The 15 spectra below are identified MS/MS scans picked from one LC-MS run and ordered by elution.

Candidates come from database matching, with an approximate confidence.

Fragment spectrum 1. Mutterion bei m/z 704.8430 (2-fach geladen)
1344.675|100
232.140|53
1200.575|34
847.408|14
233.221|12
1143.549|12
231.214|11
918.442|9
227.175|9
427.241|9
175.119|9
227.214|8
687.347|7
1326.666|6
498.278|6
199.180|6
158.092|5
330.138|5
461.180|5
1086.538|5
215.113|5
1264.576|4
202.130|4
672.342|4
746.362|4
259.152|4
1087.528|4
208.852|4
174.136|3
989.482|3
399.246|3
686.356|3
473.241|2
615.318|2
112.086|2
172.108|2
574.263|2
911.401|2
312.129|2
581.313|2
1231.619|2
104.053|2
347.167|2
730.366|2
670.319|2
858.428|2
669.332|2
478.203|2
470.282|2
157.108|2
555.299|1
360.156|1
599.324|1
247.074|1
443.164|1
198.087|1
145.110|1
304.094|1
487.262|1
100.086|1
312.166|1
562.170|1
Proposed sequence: (+144.10)-GGPAATMQSAAM(+15.99)R
Est. probability: 0.90
Other possibilities: nothing close
Elemental formula: C53[13C]3H97N18[15N]O19S2
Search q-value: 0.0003
Neutral mass: 1407.671 Da
Identified fragments: 104.053 is imm M; 112.086 is imm R-NH3; 145.110 is tag ion; 157.108 is y1-H2O; 158.092 is y1-NH3; 174.136 is a1; 175.119 is y1; 202.130 is b1; 259.152 is b2; 399.246 is a4; 427.241 is b4; 470.282 is a5; 487.262 is y5-CH4SO; 498.278 is b5; 581.313 is b6-H2O; 599.324 is b6; 615.318 is y6-CH4SO; 730.366 is b7; 746.362 is y7-CH4SO; 847.408 is y8-CH4SO; 858.428 is b8; 911.401 is y8; 918.442 is y9-CH4SO; 989.482 is y10-CH4SO; 1086.538 is y11-CH4SO; 1087.528 is b11; 1143.549 is y12-CH4SO

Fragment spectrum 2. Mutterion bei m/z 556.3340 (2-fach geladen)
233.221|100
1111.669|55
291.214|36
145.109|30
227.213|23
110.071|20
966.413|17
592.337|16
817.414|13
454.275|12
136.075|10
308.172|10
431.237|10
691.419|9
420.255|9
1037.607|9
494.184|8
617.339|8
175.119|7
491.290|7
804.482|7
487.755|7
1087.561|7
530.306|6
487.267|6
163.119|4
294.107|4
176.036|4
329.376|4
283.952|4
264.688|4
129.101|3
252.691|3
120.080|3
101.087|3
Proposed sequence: (+144.10)-YIVTAEK(+144.10)
Est. probability: 0.99
Other possibilities: nothing close
Elemental formula: C46[13C]6H86N10[15N]2O14
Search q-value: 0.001
Neutral mass: 1110.653 Da
Identified fragments: 136.075 is imm Y; 145.109 is tag ion; 291.214 is y1; 308.172 is b1; 420.255 is y2; 491.290 is y3; 592.337 is y4; 691.419 is y5; 804.482 is y6

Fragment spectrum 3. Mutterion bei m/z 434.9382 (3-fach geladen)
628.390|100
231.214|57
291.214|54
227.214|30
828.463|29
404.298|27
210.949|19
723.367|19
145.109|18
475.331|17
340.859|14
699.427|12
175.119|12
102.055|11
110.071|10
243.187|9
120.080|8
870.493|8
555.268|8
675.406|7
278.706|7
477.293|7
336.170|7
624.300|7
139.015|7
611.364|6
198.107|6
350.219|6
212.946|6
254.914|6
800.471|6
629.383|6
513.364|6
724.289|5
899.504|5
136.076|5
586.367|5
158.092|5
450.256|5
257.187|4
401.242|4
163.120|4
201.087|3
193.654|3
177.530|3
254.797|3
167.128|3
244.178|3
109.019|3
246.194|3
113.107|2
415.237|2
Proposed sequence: (+144.10)-RLVDAEALK(+144.10)
Est. probability: 0.99
Other possibilities: nothing close
Elemental formula: C52[13C]6H103N15[15N]2O16
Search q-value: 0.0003
Neutral mass: 1301.793 Da
Identified fragments: 102.055 is imm E; 145.109 is tag ion; 201.087 is int(AE); 257.187 is b3(2+); 291.214 is y1; 350.219 is b5(2+); 404.298 is y2; 450.256 is b7(2+); 475.331 is y3; 513.364 is b3; 586.367 is y4-H2O; 611.364 is b4-NH3; 628.390 is b4; 675.406 is y5; 699.427 is b5; 800.471 is a6; 828.463 is b6; 899.504 is b7

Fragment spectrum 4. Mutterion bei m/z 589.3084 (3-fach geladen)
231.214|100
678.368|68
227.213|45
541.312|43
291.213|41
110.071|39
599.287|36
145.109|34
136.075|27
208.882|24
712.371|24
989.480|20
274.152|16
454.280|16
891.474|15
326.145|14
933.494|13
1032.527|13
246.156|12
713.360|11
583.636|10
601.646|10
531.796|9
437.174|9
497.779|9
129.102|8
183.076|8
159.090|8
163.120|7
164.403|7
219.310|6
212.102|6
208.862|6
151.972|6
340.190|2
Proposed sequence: (+144.10)-EPNNLYNVHSYK(+144.10)
Est. probability: 0.99
Other possibilities: nothing close
Elemental formula: C74[13C]6H120N20[15N]2O23
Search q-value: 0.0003
Neutral mass: 1764.903 Da
Identified fragments: 110.071 is imm H; 136.075 is imm Y; 145.109 is tag ion; 212.102 is int(PN); 246.156 is a1; 274.152 is b1; 291.213 is y1; 326.145 is int(PNN); 454.280 is y2; 541.312 is y3; 583.636 is precursor-NH3(3+); 599.287 is b4; 678.368 is y4; 712.371 is b5; 891.474 is y6; 989.480 is b7

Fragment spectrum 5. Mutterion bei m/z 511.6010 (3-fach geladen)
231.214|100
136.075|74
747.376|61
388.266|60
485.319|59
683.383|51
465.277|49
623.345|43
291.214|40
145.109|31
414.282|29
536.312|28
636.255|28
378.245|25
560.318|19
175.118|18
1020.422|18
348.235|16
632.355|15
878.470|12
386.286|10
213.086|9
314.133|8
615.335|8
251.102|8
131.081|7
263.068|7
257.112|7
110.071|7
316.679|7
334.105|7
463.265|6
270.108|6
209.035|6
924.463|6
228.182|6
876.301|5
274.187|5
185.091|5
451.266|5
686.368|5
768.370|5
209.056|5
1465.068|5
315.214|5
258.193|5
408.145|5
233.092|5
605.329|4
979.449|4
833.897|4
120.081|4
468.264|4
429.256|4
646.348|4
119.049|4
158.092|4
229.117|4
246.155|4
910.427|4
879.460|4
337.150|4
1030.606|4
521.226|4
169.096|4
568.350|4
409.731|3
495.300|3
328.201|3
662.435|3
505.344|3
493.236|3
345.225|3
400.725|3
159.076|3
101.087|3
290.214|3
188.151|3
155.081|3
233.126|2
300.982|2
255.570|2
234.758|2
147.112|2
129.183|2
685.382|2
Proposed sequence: (+144.10)-IGVAM(+15.99)DYSASSK(+144.10)
Est. probability: 0.99
Other possibilities: nothing close
Elemental formula: C60[13C]6H109N15[15N]2O22S
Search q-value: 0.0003
Neutral mass: 1531.781 Da
Identified fragments: 131.081 is int(SA-CO); 136.075 is imm Y; 145.109 is tag ion; 159.076 is int(SA); 233.092 is int(YS-H2O); 251.102 is int(YS); 258.193 is b1; 263.068 is int(M(+15.99)D); 274.187 is y1-NH3; 291.214 is y1; 315.214 is b2; 334.105 is int(AM(+15.99)D); 378.245 is y2; 386.286 is a3; 414.282 is b3; 465.277 is y3; 485.319 is b4; 536.312 is y4; 605.329 is y5-H2O; 623.345 is y5; 632.355 is b5; 683.383 is b6-CH4SO; 747.376 is b6

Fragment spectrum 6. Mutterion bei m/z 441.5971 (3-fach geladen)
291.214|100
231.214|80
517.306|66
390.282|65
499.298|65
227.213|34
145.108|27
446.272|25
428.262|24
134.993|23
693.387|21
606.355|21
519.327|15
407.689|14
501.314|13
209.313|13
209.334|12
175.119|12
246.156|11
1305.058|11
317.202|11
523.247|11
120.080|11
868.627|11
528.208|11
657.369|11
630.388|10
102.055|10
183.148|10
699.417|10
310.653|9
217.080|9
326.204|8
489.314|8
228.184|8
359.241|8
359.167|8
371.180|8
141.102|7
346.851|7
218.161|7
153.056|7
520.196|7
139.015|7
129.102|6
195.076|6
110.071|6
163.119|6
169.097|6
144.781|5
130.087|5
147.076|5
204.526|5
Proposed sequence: (+144.10)-TISAISSEVK(+144.10)
Est. probability: 0.99
Other possibilities: nothing close
Elemental formula: C52[13C]6H103N13[15N]2O19
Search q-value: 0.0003
Neutral mass: 1321.769 Da
Identified fragments: 102.055 is imm E; 145.108 is tag ion; 217.080 is int(SE); 218.161 is a1; 246.156 is b1; 291.214 is y1; 359.241 is b2; 390.282 is y2; 428.262 is b3-H2O; 446.272 is b3; 489.314 is a4; 499.298 is b4-H2O; 501.314 is y3-H2O; 517.306 is b4; 519.327 is y3; 606.355 is y4; 630.388 is b5; 693.387 is y5; 699.417 is b6-H2O

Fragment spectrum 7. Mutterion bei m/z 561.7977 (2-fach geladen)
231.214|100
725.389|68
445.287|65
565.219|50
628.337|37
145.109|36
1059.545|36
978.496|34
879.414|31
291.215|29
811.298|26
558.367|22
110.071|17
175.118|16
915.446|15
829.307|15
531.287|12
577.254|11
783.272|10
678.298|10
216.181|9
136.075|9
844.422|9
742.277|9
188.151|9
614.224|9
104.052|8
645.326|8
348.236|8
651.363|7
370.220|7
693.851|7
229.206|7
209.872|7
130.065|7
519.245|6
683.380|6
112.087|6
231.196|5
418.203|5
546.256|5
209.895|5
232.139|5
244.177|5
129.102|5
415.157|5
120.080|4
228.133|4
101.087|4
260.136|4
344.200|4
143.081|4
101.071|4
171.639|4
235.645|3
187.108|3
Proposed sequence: (+144.10)-VGC(+45.99)DLPGK(+144.10)
Est. probability: 0.98
Other possibilities: nothing close
Elemental formula: C42[13C]6H83N11[15N]2O13S2
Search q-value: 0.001
Neutral mass: 1121.581 Da
Identified fragments: 145.109 is tag ion; 216.181 is a1; 244.177 is b1; 291.215 is y1; 348.236 is y2; 445.287 is y3; 558.367 is y4; 565.219 is b4; 678.298 is b5; 879.414 is y7

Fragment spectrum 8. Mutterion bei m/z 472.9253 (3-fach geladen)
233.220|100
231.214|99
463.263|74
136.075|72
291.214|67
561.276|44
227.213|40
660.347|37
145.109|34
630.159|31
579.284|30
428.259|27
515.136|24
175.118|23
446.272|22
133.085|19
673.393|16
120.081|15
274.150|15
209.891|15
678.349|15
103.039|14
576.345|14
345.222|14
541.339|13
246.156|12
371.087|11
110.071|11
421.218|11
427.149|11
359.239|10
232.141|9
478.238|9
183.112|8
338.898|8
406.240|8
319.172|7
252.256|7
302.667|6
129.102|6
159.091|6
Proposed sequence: (+144.10)-EFGTVYLGDK(+144.10)
Est. probability: 0.99
Other possibilities: nothing close
Elemental formula: C60[13C]6H101N13[15N]2O19
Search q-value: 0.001
Neutral mass: 1415.754 Da
Identified fragments: 120.081 is imm F; 136.075 is imm Y; 145.109 is tag ion; 246.156 is a1; 274.150 is b1; 291.214 is y1; 406.240 is y2; 421.218 is b2; 463.263 is y3; 478.238 is b3; 561.276 is b4-H2O; 576.345 is y4; 579.284 is b4; 660.347 is b5-H2O; 678.349 is b5

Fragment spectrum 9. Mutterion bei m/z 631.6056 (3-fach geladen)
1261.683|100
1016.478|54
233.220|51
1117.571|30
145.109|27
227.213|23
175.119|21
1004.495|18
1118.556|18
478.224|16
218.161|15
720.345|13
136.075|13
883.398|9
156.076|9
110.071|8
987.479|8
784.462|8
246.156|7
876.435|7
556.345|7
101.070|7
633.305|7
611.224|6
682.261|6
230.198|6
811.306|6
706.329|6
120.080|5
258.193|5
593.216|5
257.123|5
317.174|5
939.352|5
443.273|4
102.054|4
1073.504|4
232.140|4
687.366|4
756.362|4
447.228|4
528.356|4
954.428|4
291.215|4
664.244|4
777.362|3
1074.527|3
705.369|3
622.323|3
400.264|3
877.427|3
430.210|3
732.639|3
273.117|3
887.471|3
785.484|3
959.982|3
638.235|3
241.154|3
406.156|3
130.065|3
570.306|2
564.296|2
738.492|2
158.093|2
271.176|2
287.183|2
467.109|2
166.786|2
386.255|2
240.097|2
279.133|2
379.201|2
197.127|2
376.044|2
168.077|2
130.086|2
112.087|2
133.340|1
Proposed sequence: (+144.10)-SEC(+45.99)TAEQAYSWSQGR
Est. probability: 0.99
Other possibilities: nothing close
Elemental formula: C75[13C]3H117N22[15N]O28S2
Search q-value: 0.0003
Neutral mass: 1891.795 Da
Identified fragments: 101.070 is imm Q; 102.054 is imm E; 112.087 is imm R-NH3; 136.075 is imm Y; 145.109 is tag ion; 158.093 is y1-NH3; 175.119 is y1; 232.140 is b1; 447.228 is y4; 593.216 is b4-H2O; 611.224 is b4; 633.305 is y5; 664.244 is b5-H2O; 682.261 is b5; 720.345 is y6; 811.306 is b6; 883.398 is y7; 939.352 is b7; 954.428 is y8

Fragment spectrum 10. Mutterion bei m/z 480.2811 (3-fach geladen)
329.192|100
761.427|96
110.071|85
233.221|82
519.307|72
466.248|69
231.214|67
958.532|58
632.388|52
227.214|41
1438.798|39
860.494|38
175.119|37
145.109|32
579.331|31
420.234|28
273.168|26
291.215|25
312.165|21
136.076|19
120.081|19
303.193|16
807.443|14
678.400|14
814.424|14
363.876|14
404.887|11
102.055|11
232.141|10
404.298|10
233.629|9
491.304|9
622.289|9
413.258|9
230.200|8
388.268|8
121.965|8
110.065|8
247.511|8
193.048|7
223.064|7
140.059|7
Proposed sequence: (+144.10)-QFVLEVIHPGR
Est. probability: 0.99
Other possibilities: nothing close
Elemental formula: C64[13C]3H107N18[15N]O16
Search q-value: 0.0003
Neutral mass: 1437.821 Da
Identified fragments: 102.055 is imm E; 110.071 is imm H; 120.081 is imm F; 145.109 is tag ion; 175.119 is y1; 232.141 is y2; 233.629 is y4(2+); 273.168 is b1; 312.165 is y3-NH3; 329.192 is y3; 420.234 is b2; 466.248 is y4; 491.304 is a3; 519.307 is b3; 579.331 is y5; 632.388 is b4; 678.400 is y6; 761.427 is b5; 807.443 is y7; 860.494 is b6

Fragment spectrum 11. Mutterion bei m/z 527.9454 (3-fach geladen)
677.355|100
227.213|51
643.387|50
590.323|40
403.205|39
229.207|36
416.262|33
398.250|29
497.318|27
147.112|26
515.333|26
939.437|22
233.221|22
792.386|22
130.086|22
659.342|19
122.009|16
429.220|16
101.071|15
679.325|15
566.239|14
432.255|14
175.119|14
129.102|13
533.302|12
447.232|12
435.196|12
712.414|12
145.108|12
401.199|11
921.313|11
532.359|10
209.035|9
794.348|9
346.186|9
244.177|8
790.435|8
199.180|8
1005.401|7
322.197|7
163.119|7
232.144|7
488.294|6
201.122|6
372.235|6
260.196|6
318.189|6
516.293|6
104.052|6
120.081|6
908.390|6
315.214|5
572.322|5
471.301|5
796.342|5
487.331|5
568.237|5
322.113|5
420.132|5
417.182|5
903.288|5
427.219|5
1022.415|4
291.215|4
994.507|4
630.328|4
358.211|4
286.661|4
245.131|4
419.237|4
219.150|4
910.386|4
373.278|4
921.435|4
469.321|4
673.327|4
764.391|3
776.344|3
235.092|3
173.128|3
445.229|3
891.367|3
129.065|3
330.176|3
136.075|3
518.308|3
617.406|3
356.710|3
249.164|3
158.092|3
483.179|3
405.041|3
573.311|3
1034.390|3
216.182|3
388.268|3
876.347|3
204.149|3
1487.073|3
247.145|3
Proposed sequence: (+144.10)-VATVQC(+45.99)LSGTGSLR
Est. probability: 0.99
Other possibilities: nothing close
Elemental formula: C62[13C]3H116N19[15N]O21S2
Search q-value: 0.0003
Neutral mass: 1580.814 Da
Identified fragments: 101.071 is imm Q; 145.108 is tag ion; 158.092 is y1-NH3; 173.128 is int(TV-CO); 175.119 is y1; 201.122 is int(TV); 216.182 is a1; 244.177 is b1; 286.661 is y6-H2O(2+); 315.214 is b2; 330.176 is y7-H2O(2+); 358.211 is y3-NH3; 388.268 is a3; 398.250 is b3-H2O; 416.262 is b3; 432.255 is y4; 487.331 is a4; 497.318 is b4-H2O; 515.333 is b4; 533.302 is y5; 590.323 is y6; 643.387 is b5; 659.342 is y7-H2O; 677.355 is y7; 764.391 is a6; 790.435 is y8; 792.386 is b6; 921.435 is y9-H2O; 939.437 is y9

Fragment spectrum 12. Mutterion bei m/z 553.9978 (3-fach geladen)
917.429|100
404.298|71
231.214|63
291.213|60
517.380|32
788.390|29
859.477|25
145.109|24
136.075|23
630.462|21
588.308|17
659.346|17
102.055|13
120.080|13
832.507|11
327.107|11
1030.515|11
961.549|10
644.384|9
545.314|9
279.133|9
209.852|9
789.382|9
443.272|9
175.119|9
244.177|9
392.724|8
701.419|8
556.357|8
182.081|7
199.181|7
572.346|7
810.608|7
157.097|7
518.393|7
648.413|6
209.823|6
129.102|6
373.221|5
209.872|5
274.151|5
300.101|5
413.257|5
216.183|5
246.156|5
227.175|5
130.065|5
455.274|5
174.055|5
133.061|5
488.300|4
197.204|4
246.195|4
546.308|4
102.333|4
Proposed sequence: (+144.10)-VQTDAEELLIIK(+144.10)
Est. probability: 0.99
Other possibilities: nothing close
Elemental formula: C69[13C]6H130N16[15N]2O23
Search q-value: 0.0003
Neutral mass: 1658.972 Da
Identified fragments: 102.055 is imm E; 145.109 is tag ion; 199.181 is int(LL-CO); 216.183 is a1; 227.175 is int(LL); 244.177 is b1; 291.213 is y1; 404.298 is y2; 455.274 is b3-H2O; 517.380 is y3; 588.308 is b4; 630.462 is y4; 659.346 is b5; 788.390 is b6; 917.429 is b7; 1030.515 is b8

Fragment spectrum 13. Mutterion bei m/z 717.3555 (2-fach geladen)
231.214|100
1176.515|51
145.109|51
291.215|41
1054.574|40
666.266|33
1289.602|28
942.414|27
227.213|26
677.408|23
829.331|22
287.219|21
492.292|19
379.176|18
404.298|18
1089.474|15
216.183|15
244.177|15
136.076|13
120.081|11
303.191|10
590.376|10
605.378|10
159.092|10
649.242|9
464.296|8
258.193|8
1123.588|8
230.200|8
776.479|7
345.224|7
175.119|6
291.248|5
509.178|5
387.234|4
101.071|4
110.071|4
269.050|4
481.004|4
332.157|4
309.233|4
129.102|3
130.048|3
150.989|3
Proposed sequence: (+144.10)-LSFLYPSC(+45.99)TGR
Est. probability: 0.99
Other possibilities: nothing close
Elemental formula: C61[13C]3H100N15[15N]O17S2
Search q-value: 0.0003
Neutral mass: 1432.696 Da
Identified fragments: 120.081 is imm F; 136.076 is imm Y; 145.109 is tag ion; 175.119 is y1; 230.200 is a1; 258.193 is b1; 345.224 is b2; 464.296 is a3; 492.292 is b3; 605.378 is b4; 649.242 is y6-NH3; 666.266 is y6; 829.331 is y7; 942.414 is y8; 1089.474 is y9; 1176.515 is y10

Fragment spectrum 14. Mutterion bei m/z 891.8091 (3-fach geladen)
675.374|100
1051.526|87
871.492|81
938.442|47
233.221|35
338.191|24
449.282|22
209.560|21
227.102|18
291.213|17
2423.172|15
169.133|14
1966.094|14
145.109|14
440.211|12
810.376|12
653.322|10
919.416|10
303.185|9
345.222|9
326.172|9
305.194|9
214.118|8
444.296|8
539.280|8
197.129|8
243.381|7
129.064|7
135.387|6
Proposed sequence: (+144.10)-YSWTQQLPEVNVNVPVPEGTK(+144.10)
Est. probability: 0.90
Other possibilities: nothing close
Elemental formula: C116[13C]6H189N29[15N]2O36
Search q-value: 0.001
Neutral mass: 2672.405 Da
Identified fragments: 145.109 is tag ion; 169.133 is int(VP-CO); 197.129 is int(VP); 214.118 is int(VN); 227.102 is int(PE); 291.213 is y1; 338.191 is y5(2+); 440.211 is int(PEVN); 449.282 is y3; 539.280 is int(PEVNV); 653.322 is int(PEVNVN); 675.374 is y5; 871.492 is y7; 938.442 is b6; 1051.526 is b7

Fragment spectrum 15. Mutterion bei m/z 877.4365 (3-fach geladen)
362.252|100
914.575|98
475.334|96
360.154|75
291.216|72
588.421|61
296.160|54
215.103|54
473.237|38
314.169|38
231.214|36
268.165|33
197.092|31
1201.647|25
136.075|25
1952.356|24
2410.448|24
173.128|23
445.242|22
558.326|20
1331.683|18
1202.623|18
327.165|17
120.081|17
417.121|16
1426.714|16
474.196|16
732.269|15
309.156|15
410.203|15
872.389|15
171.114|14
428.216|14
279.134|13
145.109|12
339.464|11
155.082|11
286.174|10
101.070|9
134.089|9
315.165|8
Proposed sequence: (+42.01)-ATVNPFDLLGDDEGDDPTQLLAK(+144.10)
Est. probability: 0.90
Other possibilities: nothing close
Elemental formula: C112[13C]3H180N27[15N]O42
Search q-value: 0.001
Neutral mass: 2629.288 Da
Identified fragments: 101.070 is imm Q; 120.081 is imm F; 145.109 is tag ion; 171.114 is int(LG); 197.092 is b2-H2O; 215.103 is b2; 286.174 is a3; 291.216 is y1; 296.160 is b3-H2O; 309.156 is int(PTQ-H2O); 314.169 is b3; 315.165 is int(TVN); 327.165 is int(PTQ); 360.154 is int(PFD); 362.252 is y2; 410.203 is b4-H2O; 428.216 is b4; 473.237 is int(PFDL); 474.196 is int(NPFD); 475.334 is y3; 588.421 is y4; 914.575 is y7; 1201.647 is y10

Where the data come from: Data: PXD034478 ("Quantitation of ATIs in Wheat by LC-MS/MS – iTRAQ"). The study's record names Triticum aestivum and Triticum turgidum subsp. durum. Amylase/trypsin inhibitors (ATIs) were silenced in common wheat (Bobwhite, by RNAi) and durum wheat (Svevo, by CRISPR-Cas9 editing), and controls and silenced lines were compared by several LC-MS/MS quantitation approaches. In this iTRAQ dataset each durum or common wheat repetition combined the control cultivar (two channels) and one silenced line (two channels) in a 4-plex, fractionated into 12 high-pH fractions. Sample details: material: wholemeal flour (grain); extract: total extractable protein (50% 1-propanol, Tris-HCl, DTT), tryptic peptides; itraq mix: control cultivar (114, 116) and ATI-silenced line (115, 117). Proteins were cut into peptides with trypsin. The instrument in this experiment was Q Exactive HF.